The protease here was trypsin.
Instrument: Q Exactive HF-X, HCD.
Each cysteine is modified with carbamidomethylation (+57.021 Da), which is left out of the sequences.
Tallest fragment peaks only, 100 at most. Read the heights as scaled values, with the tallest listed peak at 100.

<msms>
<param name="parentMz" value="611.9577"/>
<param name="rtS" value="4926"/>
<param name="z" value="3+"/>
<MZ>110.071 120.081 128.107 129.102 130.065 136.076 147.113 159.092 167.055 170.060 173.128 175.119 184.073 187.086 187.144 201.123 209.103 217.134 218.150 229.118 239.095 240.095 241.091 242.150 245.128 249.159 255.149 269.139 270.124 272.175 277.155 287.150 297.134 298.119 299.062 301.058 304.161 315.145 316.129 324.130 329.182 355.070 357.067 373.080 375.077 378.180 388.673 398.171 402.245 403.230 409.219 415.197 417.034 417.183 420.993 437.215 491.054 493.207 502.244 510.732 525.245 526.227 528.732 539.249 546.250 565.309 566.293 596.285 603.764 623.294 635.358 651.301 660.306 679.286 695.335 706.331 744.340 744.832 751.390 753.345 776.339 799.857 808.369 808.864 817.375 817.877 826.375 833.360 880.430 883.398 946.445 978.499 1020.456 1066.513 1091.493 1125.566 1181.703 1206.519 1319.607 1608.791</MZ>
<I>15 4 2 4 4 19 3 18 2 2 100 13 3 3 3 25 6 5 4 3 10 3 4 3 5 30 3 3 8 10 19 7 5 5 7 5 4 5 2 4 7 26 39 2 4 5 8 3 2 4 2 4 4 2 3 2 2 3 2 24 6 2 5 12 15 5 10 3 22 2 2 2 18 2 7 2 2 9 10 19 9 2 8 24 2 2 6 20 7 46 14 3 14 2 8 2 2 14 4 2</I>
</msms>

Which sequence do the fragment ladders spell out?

The precursor appears at m/z 611.9577 with charge 3+; its neutral mass is 1832.851 Da.

The y series goes from the C-terminus, and its starting value is water plus a proton (19.018):
y1 175.119: +156.101 = R
y2 304.161: +129.042 = E
y3 403.230: +99.069 = V
y4 566.293: +163.063 = Y
y5 695.335: +129.042 = E
y6 826.375: +131.040 = M
y7 883.398: +57.023 = G
y8 1020.456: +137.058 = H
y9 1091.493: +71.037 = A
y10 1206.519: +115.026 = D
y11 1319.607: +113.088 = L/I
Last y -> MH+ (whole peptide): 514.25 = a stretch of undetermined residues

We read the b series from the N-terminus, starting from a proton (1.007):
b2 201.123: +200.116 = possibly L/I + S, or T + V (order not shown)
b3 329.182: +128.059 = Q

The complement of y 1319.607 lies 186.08 from b 329.182: W

Result: [gap 200.116]QWLDAHGMEYVER, incomplete where a mass is shown. I and L are not distinguished.

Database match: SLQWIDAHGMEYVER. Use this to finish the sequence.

The gap of 200.116 is SL, calculated 200.116.
Whole peptide: calculated 1832.852 Da, measured 1832.851.

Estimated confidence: very high
Peak annotations: imm H = 110.071, imm Y = 136.076, imm W = 159.092, a(2)+ = 173.128, y(1)+ = 175.119, b(2)+ = 201.123, internal AH = 209.103, internal ID = 229.118, internal LQ = 242.150, internal QW-CO = 287.150, y(2)+ = 304.161, internal QW = 315.145, internal DAH = 324.130, b(3)+ = 329.182, y(3)+ = 403.230, internal WID = 415.197, internal IDAH = 437.215, y(8)++ = 510.732, y(9)++ = 546.250, y(4)+ = 566.293, y(10)++ = 603.764, y(11)-H2O++ = 651.301, y(11)++ = 660.306, y(5)+ = 695.335, y(12)-H2O++ = 744.340, y(12)-NH3++ = 744.832, y(12)++ = 753.345, y(6)-H2O+ = 808.369, y(13)-NH3++ = 808.864, y(13)++ = 817.375, y(13)++ 13C = 817.877, y(6)+ = 826.375, y(7)+ = 883.398, y(8)+ = 1020.456, y(9)+ = 1091.493, y(10)+ = 1206.519, y(11)+ = 1319.607